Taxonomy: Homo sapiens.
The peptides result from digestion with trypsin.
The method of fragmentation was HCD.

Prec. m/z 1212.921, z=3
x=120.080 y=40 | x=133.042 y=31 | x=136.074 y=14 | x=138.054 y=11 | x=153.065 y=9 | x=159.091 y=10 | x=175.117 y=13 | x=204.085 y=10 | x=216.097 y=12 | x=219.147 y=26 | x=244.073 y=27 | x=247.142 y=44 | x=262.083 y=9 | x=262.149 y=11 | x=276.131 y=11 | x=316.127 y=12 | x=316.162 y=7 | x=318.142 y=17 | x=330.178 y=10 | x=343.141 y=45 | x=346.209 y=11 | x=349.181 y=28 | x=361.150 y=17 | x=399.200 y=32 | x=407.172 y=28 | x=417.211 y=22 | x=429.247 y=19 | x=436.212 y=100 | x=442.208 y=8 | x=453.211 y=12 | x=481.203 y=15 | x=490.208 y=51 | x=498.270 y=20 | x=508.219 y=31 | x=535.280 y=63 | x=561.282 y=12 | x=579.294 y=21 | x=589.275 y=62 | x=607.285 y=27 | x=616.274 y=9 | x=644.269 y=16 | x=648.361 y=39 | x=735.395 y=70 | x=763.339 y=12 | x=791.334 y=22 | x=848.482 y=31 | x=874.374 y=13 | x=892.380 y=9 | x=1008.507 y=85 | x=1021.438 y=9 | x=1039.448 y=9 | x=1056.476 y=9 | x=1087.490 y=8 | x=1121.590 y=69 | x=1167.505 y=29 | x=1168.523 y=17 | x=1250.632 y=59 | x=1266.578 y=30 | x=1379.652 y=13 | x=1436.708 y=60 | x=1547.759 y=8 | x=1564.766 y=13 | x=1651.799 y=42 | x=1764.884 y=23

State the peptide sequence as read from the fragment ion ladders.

The precursor is at m/z 1212.921, its charge is 3+, and its neutral mass is 3635.741 Da.

y ladder as read from the C-terminus, with water plus a proton (19.018) as the base:
y1 175.117: +156.099 = R
y2 262.149: +87.032 = S
y3 349.181: +87.032 = S
y4 436.212: +87.031 = S
y5 535.280: +99.068 = V
y6 648.361: +113.081 = L/I
y7 735.395: +87.034 = S
y8 848.482: +113.087 = L/I
y9 1008.507: +160.025 = C(+57.02)
y10 1121.590: +113.083 = L/I
y11 1250.632: +129.042 = E
y12 1436.708: +186.076 = W
y13 1564.766: +128.058 = Q
y14 1651.799: +87.033 = S
y15 1764.884: +113.085 = L/I
MH+ minus the last y ion: 1871.86 = residues not identified by this step

We read the b series from the N-terminus, starting from a proton (1.007):
b2 247.142: +246.135 = possibly F + V (order not shown)
b3 407.172: +160.030 = C(+57.02)
b4 508.219: +101.047 = T
b5 607.285: +99.066 = V
b? 1087.490: +480.205 = residues not identified by this step

Across the two ladders, b 1087.490 to the complement of y 1764.884: 785.38 = residues not identified by this step

Result: <246.135>C[Carbamidomethyl]TV<480.205><785.38>LSQWELC[Carbamidomethyl]LSLVSSSR, incomplete where a mass is shown. Mass does not tell L from I, so L stands for either.

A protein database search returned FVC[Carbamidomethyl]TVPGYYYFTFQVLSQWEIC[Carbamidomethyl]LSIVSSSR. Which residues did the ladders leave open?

The gap of 246.135 is FV, calculated 246.137.
The gap of 480.205 is PGYY, calculated 480.201.
The gap of 785.38 is YFTFQV, calculated 785.375.
The peptide's calculated mass is 3635.747 Da.

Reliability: confident
Peaks accounted for: imm F 120.080 | imm C(cam) 133.042 | imm Y 136.074 | imm W 159.091 | y1 175.117 | internal SQ 216.097 | a2 219.147 | internal C[Carbamidomethyl]T-H2O 244.073 | b2 247.142 | internal C[Carbamidomethyl]T 262.083 | y2 262.149 | internal FQ 276.131 | internal WE 316.127 | internal PGY 318.142 | internal VC[Carbamidomethyl]T-H2O 343.141 | y3 349.181 | internal VC[Carbamidomethyl]T 361.150 | b3 407.172 | internal VPGY 417.211 | y4 436.212 | internal PGYY 481.203 | b4-H2O 490.208 | b4 508.219 | y5 535.280 | a5 579.294 | b5-H2O 589.275 | b5 607.285 | internal PGYYY 644.269 | y6 648.361 | y7 735.395 | internal PGYYYF 791.334 | y8 848.482 | y9 1008.507 | b9 1087.490 | y10 1121.590 | y11 1250.632 | y12 1436.708 | y13 1564.766 | y14 1651.799 | y15 1764.884